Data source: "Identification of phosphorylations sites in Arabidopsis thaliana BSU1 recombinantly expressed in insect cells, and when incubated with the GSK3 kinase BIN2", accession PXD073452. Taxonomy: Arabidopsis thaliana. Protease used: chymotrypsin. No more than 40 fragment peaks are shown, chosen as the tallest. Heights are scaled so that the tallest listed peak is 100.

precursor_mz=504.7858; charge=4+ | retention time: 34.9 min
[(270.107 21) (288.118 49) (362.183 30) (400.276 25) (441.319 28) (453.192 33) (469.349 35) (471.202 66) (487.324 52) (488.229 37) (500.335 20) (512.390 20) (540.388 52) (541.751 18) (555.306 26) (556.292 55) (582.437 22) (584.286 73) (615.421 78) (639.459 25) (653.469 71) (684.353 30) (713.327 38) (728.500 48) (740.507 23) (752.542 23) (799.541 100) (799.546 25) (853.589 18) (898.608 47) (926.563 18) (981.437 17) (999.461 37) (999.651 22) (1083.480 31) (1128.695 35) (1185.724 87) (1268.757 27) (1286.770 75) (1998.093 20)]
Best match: QAKC(cam)LETGETVAIKKVLQ, near certain, 99%
Modifications: carbamidomethylation on C4 | Chemical formula: C87H154N24O28S | Error: +2.8 ppm | Bond coverage: 10 of 17 | Precursor neutral mass: 2015.114 Da | Specificity: one end was not made by the enzyme | Residues whose order the peaks leave open: Q1-C4, L5-E6, K15-Q18
Matched peaks:
mz,ion
487.324,y4
615.421,y5
728.500,y6
799.541,y7
400.276,y7^2
898.608,y8
999.651,y9
500.335,y9^2
1128.695,y10
1185.724,y11
1286.770,y12
488.229,b4
1268.757,y12-H2O
471.202,b4-NH3
584.286,b5-NH3
713.327,b6-NH3
999.461,b9-H2O
270.107,internal-ETG-H2O
288.118,internal-ETG
441.319,internal-AIKK
469.349,internal-IKKV